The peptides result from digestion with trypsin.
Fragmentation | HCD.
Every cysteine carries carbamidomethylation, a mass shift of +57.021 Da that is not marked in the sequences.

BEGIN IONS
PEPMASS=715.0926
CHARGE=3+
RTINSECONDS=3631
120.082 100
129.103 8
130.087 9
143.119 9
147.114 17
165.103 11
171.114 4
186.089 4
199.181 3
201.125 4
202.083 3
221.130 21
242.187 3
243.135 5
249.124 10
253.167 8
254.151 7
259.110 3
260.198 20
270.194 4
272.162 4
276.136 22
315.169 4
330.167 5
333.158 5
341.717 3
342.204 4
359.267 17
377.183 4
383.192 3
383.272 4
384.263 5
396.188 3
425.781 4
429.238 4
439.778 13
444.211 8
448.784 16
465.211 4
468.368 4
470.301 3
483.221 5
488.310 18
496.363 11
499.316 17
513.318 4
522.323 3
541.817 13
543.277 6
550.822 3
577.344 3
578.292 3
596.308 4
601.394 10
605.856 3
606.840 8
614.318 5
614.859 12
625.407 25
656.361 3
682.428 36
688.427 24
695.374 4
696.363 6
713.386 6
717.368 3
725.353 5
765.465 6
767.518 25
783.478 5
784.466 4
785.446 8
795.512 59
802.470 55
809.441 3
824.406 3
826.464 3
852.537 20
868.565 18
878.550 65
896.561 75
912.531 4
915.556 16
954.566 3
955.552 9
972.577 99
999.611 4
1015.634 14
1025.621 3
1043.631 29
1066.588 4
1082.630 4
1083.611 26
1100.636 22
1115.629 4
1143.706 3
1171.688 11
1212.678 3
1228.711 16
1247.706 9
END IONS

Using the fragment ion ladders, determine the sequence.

Given a precursor m/z of 715.0926 and a charge of 3+, the neutral mass equals 2142.256 Da.

Reading from the C-terminal end, the y series starts at water plus a proton (19.018):
y1 147.114: +128.096 = K
y2 260.198: +113.084 = L/I
y3 359.267: +99.069 = V
y4 488.310: +129.043 = E
y5 601.394: +113.084 = L/I
y6 688.427: +87.033 = S
y7 802.470: +114.043 = N
y8 915.556: +113.086 = L/I
y9 972.577: +57.021 = G
y10 1100.636: +128.059 = Q
y11 1247.706: +147.070 = F
MH+ minus the last y ion: 895.56 = a gap (residues unknown)

The b ions, taken from the N-terminus, build up from a proton (1.007):
b2 270.194: +269.187 = a gap (could be L/I + R, in either order)
b4 496.363: +226.169 = a mass that would fit L/I + L/I
b5 625.407: +129.044 = E
b6 682.428: +57.021 = G
b7 795.512: +113.084 = L/I
b8 896.561: +101.049 = T
b9 1043.631: +147.070 = F
b10 1171.688: +128.057 = Q
b11 1228.711: +57.023 = G

Together the steps give {269.187}{226.169}EGLTFQGLNSLEVLK, with each open stretch written as its mass. Any L could be I.

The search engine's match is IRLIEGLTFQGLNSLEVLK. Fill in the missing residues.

269.187: IR, 269.185 by calculation
226.169: LI, 226.168 by calculation
Total: 2142.241 Da calculated, 2142.256 Da from the precursor.

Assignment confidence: 0.99
Assignments:
147.11	y1
260.20	y2
359.27	y3
488.31	y4
601.39	y5
688.43	y6
802.47	y7
915.56	y8
972.58	y9
1100.64	y10
550.82	y10 2+
1247.71	y11
270.19	b2
496.36	b4
625.41	b5
682.43	b6
341.72	b6 2+
795.51	b7
896.56	b8
448.78	b8 2+
1043.63	b9
522.32	b9 2+
1171.69	b10
1228.71	b11
614.86	b11 2+
129.10	y1-H2O
130.09	y1-NH3
242.19	y2-H2O
470.30	y4-H2O
784.47	y7-H2O
785.45	y7-NH3
954.57	y9-H2O
955.55	y9-NH3
1082.63	y10-H2O
1083.61	y10-NH3
541.82	y10-H2O 2+
253.17	b2-NH3
878.55	b8-H2O
439.78	b8-H2O 2+
1025.62	b9-H2O
513.32	b9-H2O 2+
577.34	b10-H2O 2+
605.86	b11-H2O 2+
468.37	a4
767.52	a7
868.57	a8
1015.63	a9
143.12	int. GL-CO
171.11	int. GL
186.09	int. QG
201.13	int. SL
202.08	int. NS
221.13	int. TF-CO
243.14	int. IE
249.12	int. TF
254.15	int. GLT-H2O
272.16	int. GLT
276.14	int. FQ
315.17	int. LNS
330.17	int. SLE
333.16	int. FQG
342.20	int. LEV
377.18	int. TFQ
429.24	int. SLEV
444.21	int. NSLE
120.08	imm. F